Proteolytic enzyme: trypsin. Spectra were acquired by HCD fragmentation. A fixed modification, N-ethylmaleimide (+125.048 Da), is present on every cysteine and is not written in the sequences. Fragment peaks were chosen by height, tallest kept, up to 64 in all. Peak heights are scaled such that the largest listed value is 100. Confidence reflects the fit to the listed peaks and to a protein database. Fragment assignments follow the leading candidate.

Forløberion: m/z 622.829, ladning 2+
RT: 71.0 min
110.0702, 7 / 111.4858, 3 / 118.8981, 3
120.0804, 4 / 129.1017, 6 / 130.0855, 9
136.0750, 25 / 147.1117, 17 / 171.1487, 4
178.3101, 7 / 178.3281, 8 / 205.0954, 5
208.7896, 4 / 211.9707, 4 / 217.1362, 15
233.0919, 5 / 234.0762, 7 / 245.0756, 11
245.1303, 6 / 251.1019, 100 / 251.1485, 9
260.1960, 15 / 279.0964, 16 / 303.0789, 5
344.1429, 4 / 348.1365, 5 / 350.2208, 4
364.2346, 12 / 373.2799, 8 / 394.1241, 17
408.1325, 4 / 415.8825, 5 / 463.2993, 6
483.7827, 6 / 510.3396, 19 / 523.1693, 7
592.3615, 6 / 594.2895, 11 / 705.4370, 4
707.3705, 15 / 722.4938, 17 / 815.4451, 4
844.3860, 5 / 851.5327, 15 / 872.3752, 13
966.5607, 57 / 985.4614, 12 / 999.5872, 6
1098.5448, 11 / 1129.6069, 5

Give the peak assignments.
m/z 147.1117: y1
m/z 260.1960: y2
m/z 373.2799: y3
m/z 510.3396: y4
m/z 722.4938: y6
m/z 851.5327: y7
m/z 966.5607: y8
m/z 483.7827: y8^2
m/z 279.0964: b2
m/z 394.1241: b3
m/z 523.1693: b4
m/z 872.3752: b7
m/z 985.4614: b8
m/z 1098.5448: b9
m/z 129.1017: y1-H2O
m/z 130.0855: y1-NH3
m/z 251.1019: a2
m/z 844.3860: a7
m/z 245.0756: internal-DE
m/z 251.1485: internal-LH
m/z 344.1429: internal-DEV
m/z 350.2208: internal-VLH
m/z 364.2346: internal-LHI
m/z 463.2993: internal-VLHI
m/z 110.0702: immonium H
m/z 136.0750: immonium Y

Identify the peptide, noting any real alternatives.
N[Deamidated]YDEVLHIIK (firm)

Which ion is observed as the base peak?
At m/z 251.1019: a2, corresponding to the first 2 residues (NY), charge 1+, minus CO.

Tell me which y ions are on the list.
y1, y2, y3, y4, y6, y7 and y8.

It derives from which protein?
Coatomer subunit alpha (RHTO0S_13e04566g, A0A061BGH0, Rhodotorula toruloides), residues 616 to 625 (not unique: other genes encoding it, 2).